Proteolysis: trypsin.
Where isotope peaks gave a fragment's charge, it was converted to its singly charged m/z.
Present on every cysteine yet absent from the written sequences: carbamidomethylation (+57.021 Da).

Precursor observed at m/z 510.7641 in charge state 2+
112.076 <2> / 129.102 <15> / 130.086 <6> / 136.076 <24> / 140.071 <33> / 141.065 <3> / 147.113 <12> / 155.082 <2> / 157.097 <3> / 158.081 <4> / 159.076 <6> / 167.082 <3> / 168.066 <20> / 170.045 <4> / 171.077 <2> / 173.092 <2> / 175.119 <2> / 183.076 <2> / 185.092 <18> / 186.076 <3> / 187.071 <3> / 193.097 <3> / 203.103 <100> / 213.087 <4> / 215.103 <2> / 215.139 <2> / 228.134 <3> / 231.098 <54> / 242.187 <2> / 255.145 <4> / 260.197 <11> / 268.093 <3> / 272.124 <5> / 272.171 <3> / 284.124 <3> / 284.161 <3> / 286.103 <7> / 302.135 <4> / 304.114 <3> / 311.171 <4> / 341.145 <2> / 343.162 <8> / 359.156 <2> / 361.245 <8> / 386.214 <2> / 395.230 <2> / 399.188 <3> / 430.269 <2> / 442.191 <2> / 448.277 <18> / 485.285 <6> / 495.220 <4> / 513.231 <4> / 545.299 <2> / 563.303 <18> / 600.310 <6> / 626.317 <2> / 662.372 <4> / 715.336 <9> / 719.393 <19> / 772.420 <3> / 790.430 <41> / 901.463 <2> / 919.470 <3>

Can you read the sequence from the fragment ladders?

The precursor at m/z 510.7641 with charge 2+ has a neutral mass of 1019.514 Da.

y series, read from the C-terminus, starting from water plus a proton (19.018):
y1 147.113: +128.095 = K
y2 260.197: +113.084 = L/I
y3 361.245: +101.048 = T
y4 448.277: +87.032 = S
y5 563.303: +115.026 = D
y6 662.372: +99.069 = V
y7 719.393: +57.021 = G
y8 790.430: +71.037 = A
y9 919.470: +129.040 = E
Remainder from the last y ion to MH+: 101.05 = T

We read the b series from the N-terminus, starting from a proton (1.007):
b2 231.098: +230.091 = a gap (could be E + T, or M + V, in either order)
b3 302.135: +71.037 = A
b4 359.156: +57.021 = G

Spectrum assigned to TEAGVDSTLK (calc. 1019.514 Da). These steps cannot tell L from I.

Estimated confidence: 99%
Fragment annotation: [(129.102, "y1-H2O"), (130.086, "y1-NH3"), (147.113, "y1"), (157.097, "int. GV"), (203.103, "a2"), (213.087, "b2-H2O"), (215.103, "int. VD"), (215.139, "int. TL"), (228.134, "int. AGV"), (231.098, "b2"), (242.187, "y2-H2O"), (260.197, "y2"), (272.124, "int. GVD"), (284.124, "b3-H2O"), (286.103, "int. DST-H2O"), (302.135, "b3"), (304.114, "int. DST"), (341.145, "b4-H2O"), (343.162, "int. AGVD"), (359.156, "b4"), (361.245, "y3"), (430.269, "y4-H2O"), (448.277, "y4"), (563.303, "y5"), (662.372, "y6"), (719.393, "y7"), (772.420, "y8-H2O"), (790.430, "y8"), (901.463, "y9-H2O"), (919.470, "y9")]